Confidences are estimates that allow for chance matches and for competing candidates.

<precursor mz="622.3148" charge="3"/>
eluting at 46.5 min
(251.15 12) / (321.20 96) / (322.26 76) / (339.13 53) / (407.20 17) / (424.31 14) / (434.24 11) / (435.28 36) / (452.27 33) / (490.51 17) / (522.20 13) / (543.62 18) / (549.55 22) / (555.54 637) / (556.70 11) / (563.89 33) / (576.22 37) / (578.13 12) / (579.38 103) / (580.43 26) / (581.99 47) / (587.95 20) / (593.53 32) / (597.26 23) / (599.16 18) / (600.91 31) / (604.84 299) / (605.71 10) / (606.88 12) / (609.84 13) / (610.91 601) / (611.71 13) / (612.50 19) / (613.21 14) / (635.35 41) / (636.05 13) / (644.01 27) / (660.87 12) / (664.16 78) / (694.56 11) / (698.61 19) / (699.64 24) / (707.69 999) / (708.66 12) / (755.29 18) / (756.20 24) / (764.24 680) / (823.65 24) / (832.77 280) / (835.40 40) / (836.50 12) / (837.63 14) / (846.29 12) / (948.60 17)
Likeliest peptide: SNHISSLFREDQIYR
Certainty: 99%
Molecular formula: C81H125N25O26
Error: -0.1 ppm
From protein: Glucose-6-phosphate 1-dehydrogenase (G6PD, P11413)
Cleavage: one end was not made by the enzyme
Order not fixed by the main ion series: S6-L7, F8-D11, Q12-R15
Annotated peaks: 321.20 [b3-H2O or y2-NH3], 339.13 [b3], 452.27 [b4], 555.54 [y13+++], 563.89 [y8++], 579.38 [y4], 580.43 [y4 13C], 593.53 [y14+++], 644.01 [b11++], 664.16 [y10++], 707.69 [y11++], 764.24 [y12++ or b13++], 832.77 [y13++]

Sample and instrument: The sample comes from Homo sapiens. Experimental condition: genotype: G6PD site-specific acetyl-lysine K432; extract: in-gel trypsin digest of G6PD band. Peptides were produced with trypsin as the protease. For these measurements the instrument was LTQ Orbitrap and fragmentation was done by CID. Fragment masses are of low resolution, good to about 0.5 m/z.